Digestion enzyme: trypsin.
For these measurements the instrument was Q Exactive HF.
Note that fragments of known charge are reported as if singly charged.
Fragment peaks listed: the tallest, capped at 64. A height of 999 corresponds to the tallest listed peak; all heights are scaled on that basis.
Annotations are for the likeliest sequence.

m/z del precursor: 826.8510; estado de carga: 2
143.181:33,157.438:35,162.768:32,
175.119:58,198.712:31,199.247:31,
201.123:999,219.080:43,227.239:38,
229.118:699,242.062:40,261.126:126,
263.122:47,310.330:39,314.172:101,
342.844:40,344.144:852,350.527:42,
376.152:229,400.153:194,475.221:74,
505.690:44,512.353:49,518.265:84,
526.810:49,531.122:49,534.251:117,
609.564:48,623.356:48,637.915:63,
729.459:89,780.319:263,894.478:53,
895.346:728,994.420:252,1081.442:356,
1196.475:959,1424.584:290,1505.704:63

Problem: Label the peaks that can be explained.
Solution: 175.119 y1 +R; 534.251 y4 +ETE; 780.319 y6 +MD; 895.346 y7 +D; 994.420 y8 +V; 1081.442 y9 +S; 1196.475 y10 +D; 1424.584 y12 +DL; 229.118 b2 +DI; 344.144 b3 +D; 201.123 a2

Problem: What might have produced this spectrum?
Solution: DIDLDSVDMDETER
Confidence in the match: 99%

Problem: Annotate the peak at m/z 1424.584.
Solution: m/z: 1424.584 | Ion: y12 | Description: the last 12 residues (DLDSVDMDETER), charge 1+

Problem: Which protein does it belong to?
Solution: Protein FAM193A (Fam193a, Q8CGI1), residues 1181 to 1194.

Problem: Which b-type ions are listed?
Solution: b2 and b3.

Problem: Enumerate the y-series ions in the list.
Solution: y1, y4, y6, y7, y8, y9, y10 and y12.